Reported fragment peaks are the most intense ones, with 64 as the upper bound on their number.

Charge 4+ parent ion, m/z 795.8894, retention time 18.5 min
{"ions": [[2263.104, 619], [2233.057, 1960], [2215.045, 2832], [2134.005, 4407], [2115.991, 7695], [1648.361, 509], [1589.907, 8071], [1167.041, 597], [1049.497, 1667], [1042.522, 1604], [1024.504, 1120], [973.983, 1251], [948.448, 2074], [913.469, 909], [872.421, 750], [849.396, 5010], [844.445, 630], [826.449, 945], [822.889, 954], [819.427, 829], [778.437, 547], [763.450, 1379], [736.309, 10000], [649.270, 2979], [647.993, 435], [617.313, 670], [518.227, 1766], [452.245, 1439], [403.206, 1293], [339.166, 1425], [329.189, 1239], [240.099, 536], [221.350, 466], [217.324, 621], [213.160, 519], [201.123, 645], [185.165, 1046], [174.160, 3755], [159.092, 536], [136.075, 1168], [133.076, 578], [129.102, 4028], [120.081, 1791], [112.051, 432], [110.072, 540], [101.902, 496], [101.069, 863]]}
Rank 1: KVLYDAELSQMQTHVSDTSVVLSMDNNR
Estimated probability: 0.90
Modified residues: none | Formula: C133H218N38O48S2 | Calculated monoisotopic mass: 3179.5227 Da | Mass error: +1.8 ppm | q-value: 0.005 | Neutral mass: 3179.528 Da | Order not shown by the fragments: K1-E7, L8-S19, N26-R28
Ion assignments:
mz,ion
403.206,y3
518.227,y4
649.270,y5
736.309,y6
849.396,y7
948.448,y8
819.427,b7
2134.005,b19
2233.057,b20
2115.991,b19-H2O
2215.045,b20-H2O
185.165,int(VL-CO)
201.123,int(LS)
213.160,int(VL)
101.069,immonium Q
110.072,immonium H
136.075,immonium Y

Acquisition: Protease: trypsin. Instrument: Q Exactive.